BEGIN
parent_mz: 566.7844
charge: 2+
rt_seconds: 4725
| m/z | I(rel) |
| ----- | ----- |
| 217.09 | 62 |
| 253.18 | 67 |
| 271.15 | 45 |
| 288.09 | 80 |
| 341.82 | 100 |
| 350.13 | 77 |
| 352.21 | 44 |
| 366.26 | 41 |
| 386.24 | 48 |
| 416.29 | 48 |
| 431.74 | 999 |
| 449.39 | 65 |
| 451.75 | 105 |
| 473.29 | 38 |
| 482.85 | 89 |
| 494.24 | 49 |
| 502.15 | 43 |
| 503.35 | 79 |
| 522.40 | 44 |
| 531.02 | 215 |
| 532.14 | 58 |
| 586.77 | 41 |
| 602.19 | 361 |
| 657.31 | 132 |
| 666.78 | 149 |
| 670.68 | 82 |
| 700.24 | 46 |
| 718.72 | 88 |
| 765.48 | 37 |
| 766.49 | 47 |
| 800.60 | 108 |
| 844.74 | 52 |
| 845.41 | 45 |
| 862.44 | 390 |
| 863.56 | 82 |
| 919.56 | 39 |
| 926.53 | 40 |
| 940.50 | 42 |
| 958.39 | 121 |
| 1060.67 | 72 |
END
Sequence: [+27.9949]-LEPYADQLR
Reliability: fair
Assigned peaks:
288.09 y2
350.13 b3-H2O
416.29 y3
431.74 y7 2+
531.02 b4 or y4
602.19 y5
862.44 y7
863.56 y7 13C
958.39 b8

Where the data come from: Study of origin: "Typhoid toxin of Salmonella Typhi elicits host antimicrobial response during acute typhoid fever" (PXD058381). The origin of the sample is Homo sapiens. Conditions of this sample: material: blood plasma, immunodepleted of 14 abundant proteins. The peptides result from digestion with trypsin. Mass spectrometer LTQ Orbitrap Elite, fragmentation CID. The fragment scans are low resolution (about ±0.5 m/z).